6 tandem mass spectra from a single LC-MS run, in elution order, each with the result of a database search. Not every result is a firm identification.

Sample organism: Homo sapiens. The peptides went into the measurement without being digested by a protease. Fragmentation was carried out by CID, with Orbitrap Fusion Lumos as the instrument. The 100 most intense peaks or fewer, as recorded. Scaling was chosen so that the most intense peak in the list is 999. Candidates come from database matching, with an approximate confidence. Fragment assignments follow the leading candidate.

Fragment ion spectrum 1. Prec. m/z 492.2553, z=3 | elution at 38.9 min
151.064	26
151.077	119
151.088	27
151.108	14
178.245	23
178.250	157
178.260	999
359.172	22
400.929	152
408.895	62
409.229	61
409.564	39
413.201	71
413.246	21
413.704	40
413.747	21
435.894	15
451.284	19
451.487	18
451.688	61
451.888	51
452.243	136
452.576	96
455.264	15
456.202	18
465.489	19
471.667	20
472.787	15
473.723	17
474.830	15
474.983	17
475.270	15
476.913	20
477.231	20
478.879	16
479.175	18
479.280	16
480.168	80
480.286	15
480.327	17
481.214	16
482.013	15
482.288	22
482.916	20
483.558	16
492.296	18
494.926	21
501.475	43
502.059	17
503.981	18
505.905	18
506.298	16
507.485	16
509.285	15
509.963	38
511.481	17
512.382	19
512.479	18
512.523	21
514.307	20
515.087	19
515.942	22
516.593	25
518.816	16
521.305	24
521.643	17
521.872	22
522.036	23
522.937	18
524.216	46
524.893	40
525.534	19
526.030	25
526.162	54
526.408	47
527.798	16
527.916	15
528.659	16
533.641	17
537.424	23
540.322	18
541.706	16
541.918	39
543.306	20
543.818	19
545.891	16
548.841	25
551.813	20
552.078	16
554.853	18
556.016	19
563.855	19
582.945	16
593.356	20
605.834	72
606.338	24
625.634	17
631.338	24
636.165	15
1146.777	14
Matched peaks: none
Proposed sequence: unidentified
Neutral mass: 1473.744 Da

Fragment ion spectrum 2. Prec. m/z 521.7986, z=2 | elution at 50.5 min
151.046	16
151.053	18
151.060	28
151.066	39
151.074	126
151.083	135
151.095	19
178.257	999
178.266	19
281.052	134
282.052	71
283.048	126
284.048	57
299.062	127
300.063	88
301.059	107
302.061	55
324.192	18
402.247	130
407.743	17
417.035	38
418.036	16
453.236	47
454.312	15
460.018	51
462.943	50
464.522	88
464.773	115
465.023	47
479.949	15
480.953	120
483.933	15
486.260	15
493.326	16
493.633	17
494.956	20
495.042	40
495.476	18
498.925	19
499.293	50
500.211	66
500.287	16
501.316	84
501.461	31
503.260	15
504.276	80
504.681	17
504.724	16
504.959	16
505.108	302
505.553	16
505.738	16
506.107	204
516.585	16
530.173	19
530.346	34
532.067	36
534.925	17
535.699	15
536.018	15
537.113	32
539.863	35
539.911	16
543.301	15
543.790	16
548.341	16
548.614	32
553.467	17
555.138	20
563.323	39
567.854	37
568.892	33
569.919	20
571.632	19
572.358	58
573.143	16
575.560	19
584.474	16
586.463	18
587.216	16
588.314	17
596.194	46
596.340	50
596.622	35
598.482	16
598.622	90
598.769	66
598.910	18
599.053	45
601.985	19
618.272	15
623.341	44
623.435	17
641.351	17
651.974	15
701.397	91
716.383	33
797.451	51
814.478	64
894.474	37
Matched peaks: 324.192: b3-H2O | 402.247: y3 | 407.743: y7++ | 453.236: b4-H2O | 501.316: y4 | 572.358: y5 | 623.341: b6-H2O | 641.351: b6 | 701.397: y6 | 797.451: b7 | 814.478: y7 | 894.474: b8-NH3
Proposed sequence: EVIEAVRNL (very likely)
Precursor error: +0.8 ppm | Backbone bonds with an ion: 6 of 8 | Neutral mass: 1041.583 Da

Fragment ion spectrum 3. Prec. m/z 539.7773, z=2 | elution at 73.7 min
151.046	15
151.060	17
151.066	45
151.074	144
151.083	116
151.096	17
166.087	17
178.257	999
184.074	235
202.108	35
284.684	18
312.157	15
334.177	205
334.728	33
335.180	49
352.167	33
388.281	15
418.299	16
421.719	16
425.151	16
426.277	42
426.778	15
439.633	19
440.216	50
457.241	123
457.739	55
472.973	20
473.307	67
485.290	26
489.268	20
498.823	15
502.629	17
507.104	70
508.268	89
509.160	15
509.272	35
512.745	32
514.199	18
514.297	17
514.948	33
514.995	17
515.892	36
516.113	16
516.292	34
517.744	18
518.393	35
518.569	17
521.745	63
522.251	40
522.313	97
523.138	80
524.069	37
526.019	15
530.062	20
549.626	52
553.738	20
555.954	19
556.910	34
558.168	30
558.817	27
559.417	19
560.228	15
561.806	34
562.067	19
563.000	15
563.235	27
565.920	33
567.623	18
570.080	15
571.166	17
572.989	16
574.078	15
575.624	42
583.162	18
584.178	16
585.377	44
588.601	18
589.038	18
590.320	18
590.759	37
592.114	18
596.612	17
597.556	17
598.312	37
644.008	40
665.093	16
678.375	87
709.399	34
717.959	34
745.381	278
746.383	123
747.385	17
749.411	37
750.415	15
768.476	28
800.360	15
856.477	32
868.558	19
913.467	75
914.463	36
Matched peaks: 166.087: y1 | 334.177: y3 | 335.180: y3 13C | 421.719: b7++ | 457.241: b8++ | 457.739: b8++ 13C | 598.312: b5 | 745.381: b6 | 746.383: b6 13C | 747.385: b6 13C2 | 913.467: b8 | 914.463: b8 13C
Proposed sequence: SRWPAFPAF (long shot)
Neutral mass: 1077.540 Da

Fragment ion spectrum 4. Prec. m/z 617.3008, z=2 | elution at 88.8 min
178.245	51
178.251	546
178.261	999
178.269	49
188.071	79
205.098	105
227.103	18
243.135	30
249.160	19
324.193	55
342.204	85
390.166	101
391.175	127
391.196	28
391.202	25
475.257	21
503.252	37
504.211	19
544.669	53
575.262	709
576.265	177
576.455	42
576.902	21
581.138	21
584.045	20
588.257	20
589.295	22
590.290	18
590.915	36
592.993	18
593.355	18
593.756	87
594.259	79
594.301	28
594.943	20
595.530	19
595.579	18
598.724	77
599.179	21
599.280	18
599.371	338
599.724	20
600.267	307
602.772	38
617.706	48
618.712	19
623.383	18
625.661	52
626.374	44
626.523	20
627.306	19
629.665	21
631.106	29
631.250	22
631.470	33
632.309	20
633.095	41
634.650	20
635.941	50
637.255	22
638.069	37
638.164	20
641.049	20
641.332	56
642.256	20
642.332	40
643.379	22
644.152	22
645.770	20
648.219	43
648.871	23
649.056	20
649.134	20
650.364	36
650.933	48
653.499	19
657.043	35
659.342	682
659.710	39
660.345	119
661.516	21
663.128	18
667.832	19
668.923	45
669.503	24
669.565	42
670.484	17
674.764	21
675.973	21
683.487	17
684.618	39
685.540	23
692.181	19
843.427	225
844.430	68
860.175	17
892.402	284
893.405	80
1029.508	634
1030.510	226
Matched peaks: 205.098: y1 | 243.135: b2 | 324.193: b3-H2O | 342.204: b3 | 391.175: y2 | 575.262: y4 | 576.265: y4 13C | 641.332: b6-H2O | 642.332: b6-H2O 13C | 659.342: b6 | 660.345: b6 13C | 843.427: b8 | 844.430: b8 13C | 892.402: y7 | 893.405: y7 13C | 1029.508: b9 | 1030.510: b9 13C
Proposed sequence: EIVGPYPSWW (near certain)
Precursor error: +0.4 ppm | Backbone bonds with an ion: 5 of 9 | Neutral mass: 1232.587 Da

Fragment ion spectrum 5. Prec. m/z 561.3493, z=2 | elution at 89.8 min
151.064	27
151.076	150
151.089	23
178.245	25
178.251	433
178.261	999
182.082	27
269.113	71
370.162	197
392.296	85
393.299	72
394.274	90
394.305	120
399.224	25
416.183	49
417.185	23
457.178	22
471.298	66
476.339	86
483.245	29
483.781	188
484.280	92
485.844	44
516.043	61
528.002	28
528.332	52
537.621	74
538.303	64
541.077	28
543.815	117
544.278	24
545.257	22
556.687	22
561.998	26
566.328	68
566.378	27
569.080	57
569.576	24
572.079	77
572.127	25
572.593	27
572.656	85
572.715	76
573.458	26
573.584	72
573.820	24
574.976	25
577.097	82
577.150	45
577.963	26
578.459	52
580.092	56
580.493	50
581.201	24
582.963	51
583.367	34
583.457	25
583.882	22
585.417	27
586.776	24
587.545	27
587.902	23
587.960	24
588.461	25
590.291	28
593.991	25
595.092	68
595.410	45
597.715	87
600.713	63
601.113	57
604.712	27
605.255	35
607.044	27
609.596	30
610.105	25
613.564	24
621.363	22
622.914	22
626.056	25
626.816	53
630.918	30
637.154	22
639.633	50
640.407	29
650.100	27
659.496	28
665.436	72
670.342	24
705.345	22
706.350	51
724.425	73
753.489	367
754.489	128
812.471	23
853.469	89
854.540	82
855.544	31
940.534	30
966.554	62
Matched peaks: none
Proposed sequence: not identified
Neutral mass: 1120.684 Da
A peptide near this m/z would explain some peaks: GVIEKLLTSY/2 at m/z 561.82, with 182.082: y1 | 269.113: y2 | 370.162: y3 | 399.224: b4 | 483.245: y4 | 640.407: b6 | 724.425: y6 | 753.489: b7 | 853.469: y7 | 854.540: b8 | 966.554: y8

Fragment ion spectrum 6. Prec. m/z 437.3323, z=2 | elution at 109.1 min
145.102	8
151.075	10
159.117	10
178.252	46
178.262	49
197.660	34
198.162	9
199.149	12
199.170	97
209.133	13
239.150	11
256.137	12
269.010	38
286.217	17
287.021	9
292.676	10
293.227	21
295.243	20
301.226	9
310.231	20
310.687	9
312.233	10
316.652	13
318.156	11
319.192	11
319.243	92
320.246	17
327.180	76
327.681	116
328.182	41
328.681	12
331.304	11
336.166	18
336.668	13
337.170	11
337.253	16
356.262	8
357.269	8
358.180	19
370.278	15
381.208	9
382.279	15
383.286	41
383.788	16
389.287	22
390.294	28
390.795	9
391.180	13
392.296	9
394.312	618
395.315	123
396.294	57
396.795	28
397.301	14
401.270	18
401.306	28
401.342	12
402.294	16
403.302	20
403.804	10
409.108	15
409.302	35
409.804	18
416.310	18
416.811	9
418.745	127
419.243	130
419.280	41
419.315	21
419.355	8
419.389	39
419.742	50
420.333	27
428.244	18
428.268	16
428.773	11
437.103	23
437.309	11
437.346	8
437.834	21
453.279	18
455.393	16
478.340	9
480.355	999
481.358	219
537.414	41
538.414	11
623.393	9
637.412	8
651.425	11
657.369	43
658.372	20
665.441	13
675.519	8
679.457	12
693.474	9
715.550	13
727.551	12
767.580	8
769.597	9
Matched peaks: none
Proposed sequence: unassigned
Neutral mass: 872.650 Da